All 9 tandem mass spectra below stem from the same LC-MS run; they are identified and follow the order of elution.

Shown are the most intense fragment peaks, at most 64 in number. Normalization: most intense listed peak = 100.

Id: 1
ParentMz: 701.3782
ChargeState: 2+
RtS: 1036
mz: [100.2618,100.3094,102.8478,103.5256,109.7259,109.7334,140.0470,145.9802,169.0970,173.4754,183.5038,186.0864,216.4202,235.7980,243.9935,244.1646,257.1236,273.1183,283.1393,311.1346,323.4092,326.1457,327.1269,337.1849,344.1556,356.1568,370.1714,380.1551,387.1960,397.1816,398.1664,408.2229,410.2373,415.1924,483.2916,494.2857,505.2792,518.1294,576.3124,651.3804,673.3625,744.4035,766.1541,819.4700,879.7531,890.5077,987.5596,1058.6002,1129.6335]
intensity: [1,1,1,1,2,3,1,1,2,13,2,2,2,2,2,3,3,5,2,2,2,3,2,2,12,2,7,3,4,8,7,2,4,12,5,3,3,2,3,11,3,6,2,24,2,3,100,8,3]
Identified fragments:
| m/z | ion |
|---|---|
| 244.1646 | y2 +PK |
| 483.2916 | y5 +PAA |
| 651.3804 | y7 +PA |
| 819.4700 | y9 +PA |
| 410.2373 | y9(2+) |
| 890.5077 | y10 +A |
| 987.5596 | y11 +P |
| 494.2857 | y11(2+) |
| 1058.6002 | y12 +A |
| 1129.6335 | y13 +A |
| 273.1183 | b3 +SAN |
| 344.1556 | b4 +A |
| 415.1924 | b5 +A |
| 326.1457 | b4-18 |
| 327.1269 | b4-17 |
| 397.1816 | b5-18 |
| 398.1664 | b5-17 |
| 387.1960 | a5 |
| 169.0970 | internal-AP |
| 186.0864 | internal-AN |
| 257.1236 | internal-ANA |
| 337.1849 | internal-APAP |
| 408.2229 | internal-PAPAA |
| 505.2792 | internal-PAPAPA |
Suggested sequence: SANAAPAPAPAPAAPK
Confidence: almost certain
Theoretical neutral mass: 1400.7412 Da; Protein match: Translation initiation factor eIF4G (tif471, B6JZC5)

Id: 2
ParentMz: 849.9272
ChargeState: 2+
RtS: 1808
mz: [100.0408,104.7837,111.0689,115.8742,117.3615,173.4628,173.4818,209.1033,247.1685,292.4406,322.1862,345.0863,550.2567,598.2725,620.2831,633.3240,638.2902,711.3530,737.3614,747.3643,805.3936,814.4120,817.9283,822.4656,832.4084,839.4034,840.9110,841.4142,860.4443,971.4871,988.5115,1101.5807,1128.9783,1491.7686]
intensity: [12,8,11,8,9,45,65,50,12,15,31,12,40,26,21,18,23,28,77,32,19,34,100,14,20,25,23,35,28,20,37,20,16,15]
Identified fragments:
| m/z | ion |
|---|---|
| 633.3240 | y7 |
| 747.3643 | y8 +N |
| 860.4443 | y9 +I |
| 988.5115 | y10 +Q |
| 1101.5807 | y11 +I |
| 814.4120 | y15(2+) |
| 209.1033 | b2 +AH |
| 322.1862 | b3 +L |
| 598.2725 | b5 +M[Oxidation]E |
| 711.3530 | b6 +I |
| 839.4034 | b7 +Q |
| 971.4871 | y10-17 |
| 737.3614 | y14-17(2+) |
| 805.3936 | y15-18(2+) |
| 817.9283 | parent-64(2+) |
| 840.9110 | parent-18(2+) |
| 841.4142 | parent-17(2+) |
Suggested sequence: AHLM[Oxidation]EIQINGGSVADK
Confidence: almost certain
Theoretical neutral mass: 1697.8407 Da

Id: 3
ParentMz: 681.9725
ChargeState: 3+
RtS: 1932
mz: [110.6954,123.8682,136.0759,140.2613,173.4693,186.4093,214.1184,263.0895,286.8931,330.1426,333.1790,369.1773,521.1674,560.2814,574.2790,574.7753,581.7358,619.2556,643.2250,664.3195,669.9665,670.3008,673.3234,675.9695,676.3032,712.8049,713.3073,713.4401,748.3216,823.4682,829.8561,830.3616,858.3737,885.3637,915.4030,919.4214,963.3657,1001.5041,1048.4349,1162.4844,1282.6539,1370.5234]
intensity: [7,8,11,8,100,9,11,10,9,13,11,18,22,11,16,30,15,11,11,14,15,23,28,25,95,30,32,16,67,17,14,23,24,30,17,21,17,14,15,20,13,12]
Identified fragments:
| m/z | ion |
|---|---|
| 333.1790 | y3 +GEK |
| 748.3216 | y7 |
| 885.3637 | y8 +H |
| 1048.4349 | y9 +Y |
| 1162.4844 | y10 +N |
| 581.7358 | y10(2+) |
| 712.8049 | y12(2+) +YV |
| 829.8561 | y14(2+) +YA |
| 858.3737 | y15(2+) +G |
| 369.1773 | b4-17 |
| 675.9695 | parent-18(3+) |
| 676.3032 | parent-17(3+) |
| 214.1184 | internal-VN |
| 136.0759 | Y immonium |
| 713.3073 | y12(2+) iso1 |
| 830.3616 | y14(2+) iso1 |
Suggested sequence: QSLGYAYVNYHNADDGEK
Confidence: highly likely
Theoretical neutral mass: 2042.8970 Da; Protein match: Polyadenylate-binding protein (SJAG_01222, B6K033)

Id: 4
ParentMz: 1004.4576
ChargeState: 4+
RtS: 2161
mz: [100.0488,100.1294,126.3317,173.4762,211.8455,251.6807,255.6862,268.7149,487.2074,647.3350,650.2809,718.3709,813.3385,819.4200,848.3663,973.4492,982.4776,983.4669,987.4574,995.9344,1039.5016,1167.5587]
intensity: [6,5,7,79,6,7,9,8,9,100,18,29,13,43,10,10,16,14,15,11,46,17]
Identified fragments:
| m/z | ion |
|---|---|
| 647.3350 | y6 |
| 718.3709 | y7 +A |
| 819.4200 | y8 +T |
| 982.4776 | y9 +Y |
| 1039.5016 | y10 +G |
| 1167.5587 | y11 +Q |
| 487.2074 | b5 |
| 650.2809 | b6 +Y |
| 813.3385 | b7 +Y |
Suggested sequence: GVSDQYYQQQQQQQQQTQFYNTQQGYTAPSTQSK
Confidence: highly likely
Theoretical neutral mass: 4013.8052 Da; Protein match: Fungal protein (wwm1, B6K367)

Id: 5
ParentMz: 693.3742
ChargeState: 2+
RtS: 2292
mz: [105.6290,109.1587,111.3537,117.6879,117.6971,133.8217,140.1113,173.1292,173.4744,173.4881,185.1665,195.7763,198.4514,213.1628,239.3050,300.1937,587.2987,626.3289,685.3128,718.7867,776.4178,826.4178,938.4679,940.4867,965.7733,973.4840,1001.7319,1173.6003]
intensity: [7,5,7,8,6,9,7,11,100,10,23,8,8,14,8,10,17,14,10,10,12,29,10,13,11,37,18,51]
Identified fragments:
| m/z | ion |
|---|---|
| 626.3289 | y5 |
| 826.4178 | y7 +AE |
| 973.4840 | y8 +F |
| 1173.6003 | y10 +SL |
| 587.2987 | y10(2+) |
| 213.1628 | b2 +IV |
| 300.1937 | b3 +S |
| 185.1665 | a2 |
Suggested sequence: IVSLFAEHNDLK
Confidence: highly likely
Theoretical neutral mass: 1384.7351 Da; Protein match: Eukaryotic translation initiation factor 2 subunit gamma (tif213, B6JVQ1)

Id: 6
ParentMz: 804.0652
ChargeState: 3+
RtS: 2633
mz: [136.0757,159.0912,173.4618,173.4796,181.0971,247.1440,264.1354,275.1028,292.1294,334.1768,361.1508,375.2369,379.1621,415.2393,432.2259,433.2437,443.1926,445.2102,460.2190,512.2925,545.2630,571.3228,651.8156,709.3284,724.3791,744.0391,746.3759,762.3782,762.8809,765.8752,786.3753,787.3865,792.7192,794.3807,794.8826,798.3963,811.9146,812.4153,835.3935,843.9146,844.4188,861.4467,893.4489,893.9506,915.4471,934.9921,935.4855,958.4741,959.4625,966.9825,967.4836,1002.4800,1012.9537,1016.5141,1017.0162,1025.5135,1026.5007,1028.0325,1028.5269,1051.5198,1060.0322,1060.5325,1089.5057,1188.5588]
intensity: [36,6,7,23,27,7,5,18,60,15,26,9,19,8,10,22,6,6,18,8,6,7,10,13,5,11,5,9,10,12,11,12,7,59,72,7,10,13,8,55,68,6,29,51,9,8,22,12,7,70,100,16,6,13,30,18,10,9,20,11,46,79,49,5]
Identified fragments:
| m/z | ion |
|---|---|
| 375.2369 | y3 +TVR |
| 512.2925 | y4 +H |
| 787.3865 | y6 +QM[Oxidation] |
| 915.4471 | y7 +Q |
| 1002.4800 | y8 +S |
| 1089.5057 | y9 +S |
| 545.2630 | y9(2+) |
| 651.8156 | y11(2+) +NV |
| 709.3284 | y12(2+) +D |
| 765.8752 | y13(2+) +I |
| 794.3807 | y14(2+) +G |
| 843.9146 | y15(2+) +V |
| 893.4489 | y16(2+) +V |
| 966.9825 | y17(2+) +F |
| 1016.5141 | y18(2+) +V |
| 1060.0322 | y19(2+) +S |
| 292.1294 | b2 +YQ |
| 379.1621 | b3 +S |
| 1025.5135 | y9-64 |
| 762.3782 | y14-64(2+) |
| 811.9146 | y15-64(2+) |
| 835.3935 | y15-17(2+) |
| 861.4467 | y16-64(2+) |
| 958.4741 | y17-17(2+) |
| 1028.0325 | y19-64(2+) |
| 1051.5198 | y19-17(2+) |
| 275.1028 | b2-17 |
| 361.1508 | b3-18 |
| 460.2190 | b4-18 |
| 264.1354 | a2 |
| 798.3963 | parent-17(3+) |
| 247.1440 | internal-VF |
| 334.1768 | internal-SVF |
| 433.2437 | internal-SVFV |
| 136.0757 | Y immonium |
| 762.8809 | y14-64(2+) iso1 |
| 794.8826 | y14(2+) iso1 |
| 812.4153 | y15-64(2+) iso1 |
| 844.4188 | y15(2+) iso1 |
| 893.9506 | y16(2+) iso1 |
| 967.4836 | y17(2+) iso1 |
| 1017.0162 | y18(2+) iso1 |
| 1028.5269 | y19-64(2+) iso1 |
| 1060.5325 | y19(2+) iso1 |
Suggested sequence: YQSVFVVGIDNVSSQQM[Oxidation]HTVR
Confidence: almost certain
Theoretical neutral mass: 2409.1747 Da; Protein match: 60S acidic ribosomal protein P0 (rpp0, B6K7X3)

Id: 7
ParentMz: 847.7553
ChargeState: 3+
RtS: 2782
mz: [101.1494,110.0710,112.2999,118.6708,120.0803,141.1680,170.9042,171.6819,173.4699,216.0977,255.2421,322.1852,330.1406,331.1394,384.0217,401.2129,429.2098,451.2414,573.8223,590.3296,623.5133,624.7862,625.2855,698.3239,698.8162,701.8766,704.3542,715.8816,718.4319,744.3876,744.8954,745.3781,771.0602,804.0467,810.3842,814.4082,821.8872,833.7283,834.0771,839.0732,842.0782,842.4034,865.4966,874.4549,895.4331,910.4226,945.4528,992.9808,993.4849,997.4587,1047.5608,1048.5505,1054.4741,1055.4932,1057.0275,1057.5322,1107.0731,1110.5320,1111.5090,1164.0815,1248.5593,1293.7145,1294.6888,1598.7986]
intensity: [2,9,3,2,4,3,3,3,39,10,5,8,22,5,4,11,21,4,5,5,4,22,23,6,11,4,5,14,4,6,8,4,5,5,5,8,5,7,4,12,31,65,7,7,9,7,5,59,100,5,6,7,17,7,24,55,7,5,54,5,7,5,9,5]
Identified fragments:
| m/z | ion |
|---|---|
| 322.1852 | y2 +FR |
| 910.4226 | y8 |
| 997.4587 | y9 +S |
| 1054.4741 | y10 +G |
| 1111.5090 | y11 +G |
| 1248.5593 | y12 +H |
| 624.7862 | y12(2+) |
| 698.3239 | y13(2+) +F |
| 992.9808 | y18(2+) |
| 1057.0275 | y19(2+) +K |
| 216.0977 | b2 +TN |
| 330.1406 | b3 +N |
| 429.2098 | b4 +V |
| 1047.5608 | b9 |
| 573.8223 | b10(2+) +V |
| 1293.7145 | b11 +F |
| 715.8816 | b12(2+) +H |
| 744.3876 | b13(2+) +G |
| 1110.5320 | b21(2+) |
| 401.2129 | a4 |
| 842.0782 | parent-17(3+) |
| 590.3296 | internal-PVFFV |
| 110.0710 | H immonium |
| 120.0803 | F immonium |
| 625.2855 | y12(2+) iso1 |
| 744.8954 | b13(2+) iso1 |
| 993.4849 | y18(2+) iso1 |
| 1057.5322 | y19(2+) iso1 |
Suggested sequence: TNNVKPVFFVFHGGSGSSVEEFR
Confidence: almost certain
Theoretical neutral mass: 2540.2448 Da

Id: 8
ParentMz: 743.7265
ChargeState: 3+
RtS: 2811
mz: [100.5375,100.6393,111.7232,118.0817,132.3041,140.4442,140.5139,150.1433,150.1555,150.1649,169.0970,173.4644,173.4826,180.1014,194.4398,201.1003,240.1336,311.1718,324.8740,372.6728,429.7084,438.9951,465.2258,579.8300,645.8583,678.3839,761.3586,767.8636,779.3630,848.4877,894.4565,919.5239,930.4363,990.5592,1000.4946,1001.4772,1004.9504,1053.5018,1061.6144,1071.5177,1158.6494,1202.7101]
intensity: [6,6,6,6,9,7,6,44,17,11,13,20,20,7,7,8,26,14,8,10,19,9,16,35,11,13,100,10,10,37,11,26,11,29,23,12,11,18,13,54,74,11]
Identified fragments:
| m/z | ion |
|---|---|
| 678.3839 | y6 |
| 848.4877 | y8 +GL |
| 919.5239 | y9 +A |
| 990.5592 | y10 +A |
| 1158.6494 | y12 +PA |
| 579.8300 | y12(2+) |
| 761.3586 | b7 |
| 429.7084 | b8(2+) +P |
| 465.2258 | b9(2+) +A |
| 1000.4946 | b10 +A |
| 1071.5177 | b11 +A |
| 372.6728 | b7-17(2+) |
| 1053.5018 | b11-18 |
| 169.0970 | internal-PA |
| 240.1336 | internal-PAA |
| 311.1718 | internal-PAAA |
Suggested sequence: HPNDPTVPAAAPAAAGLFSSPLK
Confidence: highly likely
Theoretical neutral mass: 2228.1590 Da; Protein match: YTH family protein Mmi1 (mmi1, B6K0R3)

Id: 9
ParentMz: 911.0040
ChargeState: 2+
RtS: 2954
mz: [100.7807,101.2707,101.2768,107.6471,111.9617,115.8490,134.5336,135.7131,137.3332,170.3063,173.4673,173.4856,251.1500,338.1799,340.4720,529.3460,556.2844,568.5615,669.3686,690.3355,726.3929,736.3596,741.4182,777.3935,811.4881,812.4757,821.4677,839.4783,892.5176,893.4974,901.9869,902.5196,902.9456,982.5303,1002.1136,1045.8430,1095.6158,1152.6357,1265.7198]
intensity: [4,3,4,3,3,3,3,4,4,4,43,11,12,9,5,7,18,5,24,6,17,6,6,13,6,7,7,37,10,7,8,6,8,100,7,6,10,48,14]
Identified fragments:
| m/z | ion |
|---|---|
| 529.3460 | y5 |
| 741.4182 | y7 +PD |
| 982.5303 | y10 +PGS |
| 1095.6158 | y11 +L |
| 1152.6357 | y12 +G |
| 1265.7198 | y13 +I |
| 251.1500 | b2 +LH |
| 338.1799 | b3 +S |
| 556.2844 | b5 +FA |
| 669.3686 | b6 +I |
| 726.3929 | b7 +G |
| 839.4783 | b8 +L |
| 821.4677 | b8-18 |
Suggested sequence: LHSFAIGLPGSPDLVAAR
Confidence: highly likely
Theoretical neutral mass: 1819.9945 Da; Protein match: asparagine synthase (glutamine-hydrolyzing) (asn1, B6K745)

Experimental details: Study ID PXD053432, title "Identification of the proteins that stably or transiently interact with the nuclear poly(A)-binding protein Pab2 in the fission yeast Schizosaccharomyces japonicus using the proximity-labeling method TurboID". The biological material was derived from Schizosaccharomyces japonicus. The study asks which proteins stably or transiently associate with the nuclear poly(A)-binding protein Pab2 in fission yeast Schizosaccharomyces japonicus, as part of work on Pab2's role in centromeric heterochromatin. Biotinylated proteins from a strain expressing Pab2-TurboID were compared with those from the untagged parental strain. Cells lysed in RIPA buffer; biotinylated proteins captured on streptavidin beads, trypsin-digested, desalted on SOLAµ plates; label-free nanoLC-MS/MS (Easy-nLC 1200, 60-min C18 gradient) on Orbitrap Fusion; MaxQuant search. The sample: material: vegetative cells; genotype: Pab2-TurboID fusion; treatment: bait: Pab2-TurboID proximity labeling; extract: streptavidin enrichment of biotinylated proteins. Proteins were proteolysed with trypsin. MS/MS on Orbitrap Fusion, fragmentation by HCD.